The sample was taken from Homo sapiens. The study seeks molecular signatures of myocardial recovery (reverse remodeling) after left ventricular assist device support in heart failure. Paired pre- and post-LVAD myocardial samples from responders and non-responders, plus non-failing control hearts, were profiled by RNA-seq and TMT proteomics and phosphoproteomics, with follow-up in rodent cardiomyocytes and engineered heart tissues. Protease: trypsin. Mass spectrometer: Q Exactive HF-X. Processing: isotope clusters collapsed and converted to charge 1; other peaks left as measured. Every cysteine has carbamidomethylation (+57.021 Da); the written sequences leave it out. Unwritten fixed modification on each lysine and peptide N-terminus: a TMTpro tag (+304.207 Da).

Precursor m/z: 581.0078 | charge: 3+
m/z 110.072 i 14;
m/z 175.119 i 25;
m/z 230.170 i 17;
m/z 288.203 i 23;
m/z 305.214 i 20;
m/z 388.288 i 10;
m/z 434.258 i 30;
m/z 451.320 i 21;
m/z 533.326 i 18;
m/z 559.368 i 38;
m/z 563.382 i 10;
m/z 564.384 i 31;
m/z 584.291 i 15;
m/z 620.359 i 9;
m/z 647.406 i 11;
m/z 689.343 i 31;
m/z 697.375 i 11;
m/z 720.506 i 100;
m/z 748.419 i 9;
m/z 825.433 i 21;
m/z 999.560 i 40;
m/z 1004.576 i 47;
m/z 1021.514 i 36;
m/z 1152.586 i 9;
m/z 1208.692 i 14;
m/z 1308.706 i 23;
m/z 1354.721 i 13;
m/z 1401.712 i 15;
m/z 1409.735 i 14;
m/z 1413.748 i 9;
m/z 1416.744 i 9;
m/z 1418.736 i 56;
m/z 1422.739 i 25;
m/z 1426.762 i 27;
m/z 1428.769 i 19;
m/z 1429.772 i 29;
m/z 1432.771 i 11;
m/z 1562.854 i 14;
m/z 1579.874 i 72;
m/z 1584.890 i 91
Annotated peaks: {"y1": 451.320, "y3": 720.506, "y8": 1208.692, "b1": 434.258, "b2": 533.326, "b3": 620.359, "b4": 748.419, "b7": 1021.514, "whole tag": 305.214}
Rank 1: EVSQTGDLRK
Estimated confidence: near certain, 99%
Mods: only the fixed ones | Formula: C62[13C]14H131N17[15N]4O24 | Theoretical neutral mass: 1740.0027 Da | Precursor error: -0.6 ppm | Bonds covered: 6 of 9 | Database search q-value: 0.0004 | Source protein: Alpha-aminoadipic semialdehyde synthase, mitochondrial (AASS, Q9UDR5) | Position in protein: 250-259 | Residues the ladder does not order: T5-D7, L8-R9